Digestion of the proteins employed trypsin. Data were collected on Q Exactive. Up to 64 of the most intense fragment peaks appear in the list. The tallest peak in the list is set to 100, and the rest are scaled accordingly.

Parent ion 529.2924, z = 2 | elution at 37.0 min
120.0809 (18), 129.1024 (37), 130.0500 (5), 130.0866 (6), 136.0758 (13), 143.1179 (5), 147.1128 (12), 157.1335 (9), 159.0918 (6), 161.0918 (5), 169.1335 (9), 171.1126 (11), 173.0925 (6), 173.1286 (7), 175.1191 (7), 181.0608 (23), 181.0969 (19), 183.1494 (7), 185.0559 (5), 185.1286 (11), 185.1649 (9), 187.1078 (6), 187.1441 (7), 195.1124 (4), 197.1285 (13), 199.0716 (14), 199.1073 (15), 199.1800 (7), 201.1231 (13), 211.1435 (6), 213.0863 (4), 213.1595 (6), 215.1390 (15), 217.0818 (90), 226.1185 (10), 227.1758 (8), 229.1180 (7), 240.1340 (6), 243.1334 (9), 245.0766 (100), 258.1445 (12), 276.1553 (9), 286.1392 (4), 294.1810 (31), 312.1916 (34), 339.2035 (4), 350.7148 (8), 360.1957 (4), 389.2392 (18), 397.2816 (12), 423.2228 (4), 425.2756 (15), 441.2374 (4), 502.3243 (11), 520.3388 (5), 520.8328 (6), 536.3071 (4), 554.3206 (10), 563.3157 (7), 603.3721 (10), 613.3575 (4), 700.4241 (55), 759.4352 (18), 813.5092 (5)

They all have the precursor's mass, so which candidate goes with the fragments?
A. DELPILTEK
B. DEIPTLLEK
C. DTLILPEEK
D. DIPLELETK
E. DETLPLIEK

Answer: B (DEIPTLLEK). b and y ions with a match: 7 for A, 9 for B, 3 for C, 2 for D and 6 for E.

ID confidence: confident, 99%
Peak assignments: y1+ = 147.1128 | y2+ = 276.1553 | y3+ = 389.2392 | y4+ = 502.3243 | y5+ = 603.3721 | y6+ = 700.4241 | y6++ = 350.7148 | y7+ = 813.5092 | b2+ = 245.0766 | y1-H2O+ = 129.1024 | y1-NH3+ = 130.0866 | y2-H2O+ = 258.1445 | a2+ = 217.0818 | int(IPT-H2O) = 294.1810 | int(IPT) = 312.1916 | int(IPTL) = 425.2756 | int(EIPT) = 441.2374 | int(PTLLE) = 554.3206